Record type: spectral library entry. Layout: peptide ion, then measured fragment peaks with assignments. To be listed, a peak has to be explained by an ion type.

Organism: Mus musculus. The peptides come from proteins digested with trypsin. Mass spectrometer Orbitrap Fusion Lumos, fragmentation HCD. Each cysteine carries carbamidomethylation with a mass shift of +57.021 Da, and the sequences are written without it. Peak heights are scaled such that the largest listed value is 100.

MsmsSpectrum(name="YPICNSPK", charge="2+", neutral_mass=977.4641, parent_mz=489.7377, mz_array=np.array([129.102, 130.086, 136.076, 147.112, 183.149, 211.143, 233.128, 244.166, 261.122, 331.196, 351.170, 408.207, 445.242, 605.271, 700.345, 718.355, 735.321, 815.406]), intensity_array=np.array([17, 3, 40, 7, 15, 7, 15, 13, 7, 4, 3, 100, 5, 47, 4, 43, 3, 34]), assignment=["y1-H2O", "y1-NH3", "Y immonium", "y1", "internal PI-CO", "internal PI", "a2", "y2", "b2", "y3", "y6-NH3 2+", "y7 2+", "y4", "y5", "y6-H2O", "y6", "b6", "y7"])
Posterior probability: 0.99

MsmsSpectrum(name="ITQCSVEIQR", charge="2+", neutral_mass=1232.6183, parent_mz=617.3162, mz_array=np.array([133.043, 175.119, 187.145, 197.128, 215.140, 303.178, 325.189, 343.195, 357.198, 416.261, 501.241, 503.235, 510.252, 545.305, 552.262, 560.772, 561.277, 608.309, 644.371, 731.406, 891.434, 1002.468, 1019.491, 1102.536, 1103.507, 1120.539]), intensity_array=np.array([23, 18, 25, 13, 19, 17, 11, 5, 7, 24, 35, 5, 8, 42, 9, 6, 7, 6, 20, 54, 100, 16, 45, 6, 7, 19]), assignment=["C(cam) immonium", "y1", "a2", "b2-H2O", "b2", "y2", "b3-H2O", "b3", "y6-H2O 2+", "y3", "y8-H2O 2+", "b4", "y8 2+", "y4", "y9-NH3 2+", "y9 2+", "y9 2+ M+1", "precursor-H2O 2+", "y5", "y6", "y7", "y8-NH3", "y8", "y9-H2O", "y9-NH3", "y9"])
Posterior probability: 0.99